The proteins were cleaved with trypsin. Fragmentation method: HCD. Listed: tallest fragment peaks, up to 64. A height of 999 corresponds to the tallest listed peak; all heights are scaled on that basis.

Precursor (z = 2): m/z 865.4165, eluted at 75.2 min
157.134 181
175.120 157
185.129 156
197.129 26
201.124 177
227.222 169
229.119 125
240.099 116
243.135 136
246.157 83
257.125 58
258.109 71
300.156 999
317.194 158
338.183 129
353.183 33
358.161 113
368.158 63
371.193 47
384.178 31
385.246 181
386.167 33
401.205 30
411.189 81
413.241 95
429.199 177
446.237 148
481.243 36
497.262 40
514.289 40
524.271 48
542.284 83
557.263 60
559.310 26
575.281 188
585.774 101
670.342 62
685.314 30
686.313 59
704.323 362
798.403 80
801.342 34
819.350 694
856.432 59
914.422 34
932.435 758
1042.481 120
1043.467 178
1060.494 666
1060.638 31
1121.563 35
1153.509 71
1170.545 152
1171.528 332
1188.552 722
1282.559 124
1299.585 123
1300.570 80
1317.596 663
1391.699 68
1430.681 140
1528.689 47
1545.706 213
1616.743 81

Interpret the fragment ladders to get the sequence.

Since the precursor at m/z 865.4165 has charge 2+, its neutral mass is 1728.818 Da.

Take water plus a proton (19.018) as the start and read the y series from the C-terminus:
y1 175.120: +156.102 = R
y2 246.157: +71.037 = A
y3 317.194: +71.037 = A
y4 446.237: +129.043 = E
y5 575.281: +129.044 = E
y6 704.323: +129.042 = E
y7 819.350: +115.027 = D
y8 932.435: +113.085 = L/I
y9 1060.494: +128.059 = Q
y10 1188.552: +128.058 = Q
y11 1317.596: +129.044 = E
y12 1430.681: +113.085 = L/I
y13 1545.706: +115.025 = D
y14 1616.743: +71.037 = A
Going from the last y ion to the whole peptide (MH+): 113.08 = L/I

Stepping through the b ions from the N-terminus, beginning from a proton (1.007):
b2 185.129: +184.122 = a gap (could be A + L/I, in either order)
b3 300.156: +115.027 = D
b4 413.241: +113.085 = L/I
b5 542.284: +129.043 = E
b6 670.342: +128.058 = Q
b7 798.403: +128.061 = Q

The matching peptide is IADLEQQLDEEEAAR; 1728.817 Da is its calculated mass. The ladders do not distinguish L from I.

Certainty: near certain, 99%
Labelled peaks:
y1	175.120
y2	246.157
y3	317.194
y4	446.237
y5	575.281
y6	704.323
y7	819.350
y8	932.435
y9	1060.494
y10	1188.552
y11	1317.596
y12	1430.681
y13	1545.706
y14	1616.743
b2	185.129
b3	300.156
b4	413.241
b5	542.284
b6	670.342
b7	798.403
y6-H2O	686.313
y7-H2O	801.342
y8-H2O	914.422
y9-H2O	1042.481
y9-NH3	1043.467
y10-H2O	1170.545
y10-NH3	1171.528
y10-H2O²⁺	585.774
y11-H2O	1299.585
y11-NH3	1300.570
y13-NH3	1528.689
b5-H2O	524.271
a2	157.134
a4	385.246
a5	514.289
int DL-CO	201.124
int DL	229.119
int EQ-H2O	240.099
int LE	243.135
int QQ	257.125
int EQ	258.109
int LEQ-H2O	353.183
int DLE	358.161
int EQQ-H2O	368.158
int LEQ	371.193
int EQQ	386.167
int ADLE	429.199